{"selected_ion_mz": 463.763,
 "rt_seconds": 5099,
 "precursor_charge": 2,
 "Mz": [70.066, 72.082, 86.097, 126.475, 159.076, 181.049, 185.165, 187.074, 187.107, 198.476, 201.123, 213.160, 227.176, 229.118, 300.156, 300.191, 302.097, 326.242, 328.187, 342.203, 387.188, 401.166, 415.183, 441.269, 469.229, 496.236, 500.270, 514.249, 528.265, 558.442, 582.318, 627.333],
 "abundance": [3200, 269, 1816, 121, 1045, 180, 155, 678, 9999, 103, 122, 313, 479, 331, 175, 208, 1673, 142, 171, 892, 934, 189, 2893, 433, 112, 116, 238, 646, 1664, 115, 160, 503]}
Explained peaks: 187.11 (y2 +PA); 300.19 (y3 +I); 187.07 (b2 +DA); 302.10 (b3 +D); 415.18 (b4 +I); 528.27 (b5 +I); 627.33 (b6 +V); 159.08 (a2); 387.19 (a4); 500.27 (a5); 185.17 (int IV-CO); 201.12 (int DI-CO); 213.16 (int IV); 227.18 (int II); 229.12 (int DI); 300.16 (int ADI); 326.24 (int IIV); 342.20 (int DII); 441.27 (int DIIV); 70.07 (P immonium); 72.08 (V immonium); 86.10 (L/I immonium)
Best candidate: DADIIVIPA [high]
Intensity explained: 94% | Bond coverage: 6 of 8 | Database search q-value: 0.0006 | Precursor neutral mass: 925.511 Da | Specificity: one end was not made by the enzyme

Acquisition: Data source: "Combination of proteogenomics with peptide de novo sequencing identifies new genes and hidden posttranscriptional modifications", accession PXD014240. Derived from Sordaria macrospora. Sample conditions: strain: R19027 (wild type); genotype: wild type; genome: PRJNA391581; material: mycelium; time: 7 days; medium: BMM liquid medium; method: trypsin digestion, pH 8. The sample was digested using trypsin.